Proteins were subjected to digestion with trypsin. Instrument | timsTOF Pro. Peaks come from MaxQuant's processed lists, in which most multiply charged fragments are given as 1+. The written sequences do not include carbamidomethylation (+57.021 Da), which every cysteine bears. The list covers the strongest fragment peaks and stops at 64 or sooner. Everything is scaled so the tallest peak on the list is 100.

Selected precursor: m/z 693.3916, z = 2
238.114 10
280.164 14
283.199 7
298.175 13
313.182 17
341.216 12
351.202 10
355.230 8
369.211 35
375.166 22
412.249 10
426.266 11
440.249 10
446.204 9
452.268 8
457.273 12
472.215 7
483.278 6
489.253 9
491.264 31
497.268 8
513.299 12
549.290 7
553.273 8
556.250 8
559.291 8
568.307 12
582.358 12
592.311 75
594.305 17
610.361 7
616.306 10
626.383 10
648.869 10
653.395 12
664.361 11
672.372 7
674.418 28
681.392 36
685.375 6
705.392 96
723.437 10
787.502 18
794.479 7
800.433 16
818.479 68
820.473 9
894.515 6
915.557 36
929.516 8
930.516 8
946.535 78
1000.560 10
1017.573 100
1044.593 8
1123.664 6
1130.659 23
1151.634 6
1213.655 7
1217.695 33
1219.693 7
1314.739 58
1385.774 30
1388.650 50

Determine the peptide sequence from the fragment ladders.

Converting the precursor at m/z 693.3916 (2+) to neutral mass gives 1384.769 Da.

y ions: C-terminus first, starting mass water plus a proton (19.018):
y 491.264: +472.246 = a stretch that the mass alone does not identify
y 592.311: +101.047 = T
y 705.392: +113.081 = L/I
y 818.479: +113.087 = L/I
y 946.535: +128.056 = Q
y 1017.573: +71.038 = A
y 1130.659: +113.086 = L/I
y 1217.695: +87.036 = S
y 1314.739: +97.044 = P
From the last y ion to the whole peptide (MH+): 71.04 = A

Here is the b series, read from the N-terminus and starting from a proton (1.007):
b 369.211: +368.204 = a stretch that the mass alone does not identify
b 440.249: +71.038 = A
b 568.307: +128.058 = Q
b 681.392: +113.085 = L/I
b 794.479: +113.087 = L/I

Partial sequence: APSLAQLLT{472.246}. Read L as L or I.

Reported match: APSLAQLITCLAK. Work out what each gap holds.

- C(cam)LAK: calculated 472.247, observed 472.246
Its calculated mass is 1384.775 Da, and the precursor gives 1384.769.

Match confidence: 0.99
Ion assignments:
m/z 280.164: int(PSL-18)
m/z 298.175: int(PSL)
m/z 341.216: a4
m/z 351.202: b4-18
m/z 355.230: int(QLI)
m/z 369.211: b4
m/z 375.166: int(ITC)
m/z 440.249: b5
m/z 446.204: int(TCLA)
m/z 491.264: y4
m/z 497.268: int(PSLAQ)
m/z 568.307: b6
m/z 592.311: y5
m/z 648.869: y12-18(2+)
m/z 653.395: a7
m/z 664.361: b7-17
m/z 681.392: b7
m/z 705.392: y6
m/z 794.479: b8
m/z 818.479: y7
m/z 929.516: y8-17
m/z 930.516: y8-17 iso1
m/z 946.535: y8
m/z 1017.573: y9
m/z 1130.659: y10
m/z 1217.695: y11
m/z 1314.739: y12
m/z 1385.774: prec